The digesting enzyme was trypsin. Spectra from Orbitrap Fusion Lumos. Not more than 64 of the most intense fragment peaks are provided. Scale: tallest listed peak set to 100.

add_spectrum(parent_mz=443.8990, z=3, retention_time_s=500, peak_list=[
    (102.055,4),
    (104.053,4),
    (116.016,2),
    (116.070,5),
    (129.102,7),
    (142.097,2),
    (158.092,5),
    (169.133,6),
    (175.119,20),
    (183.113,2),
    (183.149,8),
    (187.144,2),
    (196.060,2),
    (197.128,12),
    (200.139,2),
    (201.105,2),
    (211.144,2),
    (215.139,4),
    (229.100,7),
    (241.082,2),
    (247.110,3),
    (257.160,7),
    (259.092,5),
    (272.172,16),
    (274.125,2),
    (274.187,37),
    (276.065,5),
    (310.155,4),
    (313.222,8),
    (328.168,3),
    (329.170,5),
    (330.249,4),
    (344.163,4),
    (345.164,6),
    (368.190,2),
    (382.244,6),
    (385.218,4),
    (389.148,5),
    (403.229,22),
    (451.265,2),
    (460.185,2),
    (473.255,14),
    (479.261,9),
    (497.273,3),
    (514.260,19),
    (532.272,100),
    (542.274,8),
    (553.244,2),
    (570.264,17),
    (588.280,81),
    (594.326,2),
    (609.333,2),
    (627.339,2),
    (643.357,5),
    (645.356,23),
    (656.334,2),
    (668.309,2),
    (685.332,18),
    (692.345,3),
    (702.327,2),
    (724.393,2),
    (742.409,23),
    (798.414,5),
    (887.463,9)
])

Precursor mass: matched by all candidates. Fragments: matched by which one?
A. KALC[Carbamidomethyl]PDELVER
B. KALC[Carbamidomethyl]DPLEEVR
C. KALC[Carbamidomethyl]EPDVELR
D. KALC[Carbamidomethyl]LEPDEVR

Option: B; peptide: KALC[Carbamidomethyl]DPLEEVR. Matched b and y ions per candidate: 7 for A, 12 for B, 4 for C and 6 for D.

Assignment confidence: secure
Assigned peaks: 175.119 is y1, 274.187 is y2, 403.229 is y3, 532.272 is y4, 645.356 is y5, 742.409 is y6, 200.139 is b2, 313.222 is b3, 473.255 is b4, 588.280 is b5, 685.332 is b6, 798.414 is b7, 158.092 is y1-NH3, 257.160 is y2-NH3, 385.218 is y3-H2O, 514.260 is y4-H2O, 627.339 is y5-H2O, 724.393 is y6-H2O, 183.113 is b2-NH3, 570.264 is b5-H2O, 668.309 is b6-NH3, 183.149 is internal PL-CO, 211.144 is internal PL, 241.082 is internal EE-H2O, 259.092 is internal EE, 276.065 is internal C[Carbamidomethyl]D, 389.148 is internal LC[Carbamidomethyl]D, 460.185 is internal ALC[Carbamidomethyl]D, 102.055 is imm(E)